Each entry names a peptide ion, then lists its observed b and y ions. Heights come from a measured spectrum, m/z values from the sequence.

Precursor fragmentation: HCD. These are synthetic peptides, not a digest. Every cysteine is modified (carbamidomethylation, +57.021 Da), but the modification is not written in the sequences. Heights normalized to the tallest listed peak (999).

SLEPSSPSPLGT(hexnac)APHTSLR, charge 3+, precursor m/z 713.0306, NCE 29
175.119 70 y1
201.123 999 b2
288.203 20 y2
330.166 340 b3
355.701 50 y6²⁺
375.235 40 y3
427.219 30 b4
476.283 60 y4
514.251 20 b5
601.283 80 b6
613.342 20 y5
676.862 50 y11²⁺
710.394 360 y6
768.904 160 y13²⁺
781.432 120 y7
812.420 30 y14²⁺
904.463 260 y16²⁺
968.984 70 y17²⁺
1142.580 30 y9
1352.717 30 y11

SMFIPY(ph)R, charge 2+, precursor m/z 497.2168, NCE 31
175.119 250 y1
219.080 400 b2
366.148 170 b3
418.149 40 y2
515.201 999 y3
628.285 440 y4
775.354 639 y5

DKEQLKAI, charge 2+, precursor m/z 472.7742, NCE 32
132.102 728 y1
203.139 999 y2
244.129 457 b2
331.234 406 y3
373.172 372 b3
407.227 491 b7²⁺
415.261 339 y7²⁺
444.318 135 y4
501.230 254 b4
572.377 152 y5
614.314 508 b5
701.419 440 y6
813.446 220 b7

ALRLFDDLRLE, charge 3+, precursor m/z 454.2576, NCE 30
148.060 140 y1
171.118 30 b3²⁺
185.128 80 b2
261.145 70 y2
301.195 30 b5²⁺
323.182 40 y5²⁺
341.230 280 b3
417.246 440 y3
454.314 310 b4
530.330 729 y4
550.814 140 b9²⁺
588.822 539 y9²⁺
601.382 150 b5
645.357 999 y5
716.409 120 b6
760.384 480 y6
831.436 170 b7
907.452 70 y7

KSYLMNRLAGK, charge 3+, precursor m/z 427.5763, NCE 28
147.113 100 y1
204.134 120 y2
216.134 10 b2
275.171 60 y3
379.198 10 b3
388.255 30 y4
395.224 90 y7²⁺
447.237 30 b7²⁺
451.766 230 y8²⁺
492.282 30 b4
503.779 30 b8²⁺
533.297 310 y9²⁺
539.297 30 b9²⁺
544.357 30 y5
567.808 110 b10²⁺
576.813 999 y10²⁺
658.399 160 y6
789.440 340 y7
902.524 250 y8

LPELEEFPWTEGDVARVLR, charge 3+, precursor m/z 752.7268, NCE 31
175.119 130 y1
211.144 217 b2
288.203 11 y2
340.187 510 b3
357.243 109 y6²⁺
387.271 22 y3
443.267 76 y8²⁺
453.271 76 b4
507.788 22 y9²⁺
558.312 43 y10²⁺
582.313 65 b5
651.352 54 y11²⁺
699.878 999 y12²⁺
711.356 65 b6
713.478 119 y6
773.412 543 y13²⁺
837.934 489 y14²⁺
858.424 33 b7
885.526 33 y8
902.455 652 y15²⁺
958.997 673 y16²⁺
1023.518 478 y17²⁺
1072.045 141 y18²⁺

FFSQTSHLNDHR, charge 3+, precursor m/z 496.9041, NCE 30
175.119 130 y1
295.144 130 b2
312.178 839 y2
396.199 50 y6²⁺
427.205 20 y3
439.715 70 y7²⁺
490.239 160 y8²⁺
554.268 60 y9²⁺
589.267 120 b10²⁺
597.784 999 y10²⁺
654.332 200 y5
671.318 370 y11²⁺
791.391 100 y6
878.423 110 y7
979.470 140 y8

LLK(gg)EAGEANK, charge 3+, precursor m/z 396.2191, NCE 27
147.113 170 y1
227.175 240 b2
235.160 70 b3²⁺
259.632 40 y5²⁺
261.156 250 y2
295.151 30 y6²⁺
299.682 20 b4²⁺
332.193 470 y3
335.200 20 b5²⁺
461.235 210 y4
469.313 80 b3
480.741 500 y8²⁺
518.257 999 y5
537.283 290 y9²⁺
589.294 609 y6
598.356 70 b4
669.393 40 b5
718.337 450 y7
726.414 20 b6
960.474 30 y8

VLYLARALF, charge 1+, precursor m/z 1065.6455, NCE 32
213.160 280 b2
376.223 809 b3
489.307 260 b4
506.309 150 y4
560.344 260 b5
577.346 150 y5
690.430 90 y6
716.445 999 b6
787.482 270 b7
853.493 80 y7
900.567 509 b8

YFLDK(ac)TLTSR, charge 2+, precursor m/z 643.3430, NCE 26
175.119 30 y1
262.151 80 y2
311.139 669 b2
363.199 170 y3
374.222 30 y6²⁺
424.223 80 b3
431.735 20 y7²⁺
476.283 130 y4
488.277 380 y8²⁺
539.250 70 b4
556.287 10 b9²⁺
561.811 160 y9²⁺
577.330 320 y5
709.356 40 b5
747.436 240 y6
810.403 30 b6
862.463 649 y7
923.487 20 b7
975.547 999 y8
1122.615 100 y9